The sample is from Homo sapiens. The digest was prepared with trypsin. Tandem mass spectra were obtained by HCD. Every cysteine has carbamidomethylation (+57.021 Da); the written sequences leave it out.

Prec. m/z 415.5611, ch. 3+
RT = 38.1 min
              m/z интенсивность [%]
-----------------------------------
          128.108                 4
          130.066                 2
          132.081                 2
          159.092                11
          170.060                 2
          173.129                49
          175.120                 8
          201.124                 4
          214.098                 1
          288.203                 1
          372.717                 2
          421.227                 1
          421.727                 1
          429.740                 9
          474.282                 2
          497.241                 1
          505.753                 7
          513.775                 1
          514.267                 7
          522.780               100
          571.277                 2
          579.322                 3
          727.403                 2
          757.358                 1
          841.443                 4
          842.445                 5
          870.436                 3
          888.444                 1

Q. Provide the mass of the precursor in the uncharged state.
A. The expression (m/z − 1.00728) × 3 evaluates to 1243.661 Da.

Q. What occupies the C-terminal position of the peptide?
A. Arginine, i.e. R.

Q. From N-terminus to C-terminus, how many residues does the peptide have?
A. 9 residues long.

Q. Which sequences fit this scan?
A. SIWNNRWLR, 0.99

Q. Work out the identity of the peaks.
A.
ion	m/z
y1	175.120
y2	288.203
y3	474.282
y5^2	372.717
y6^2	429.740
y7^2	522.780
y8^2	579.322
b2	201.124
y5-17	727.403
y6-17	841.443
y6-17^2	421.227
y7-17^2	514.267
a2	173.129
int. WNNR	571.277
W immonium	159.092

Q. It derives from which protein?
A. Guanine nucleotide-binding protein G(s) subunit alpha isoforms short (GNAS, P63092), residues 275 to 283; number of other genes with the same peptide: 1.

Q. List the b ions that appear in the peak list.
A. b2.

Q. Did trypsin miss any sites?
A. 1 missed: after R6.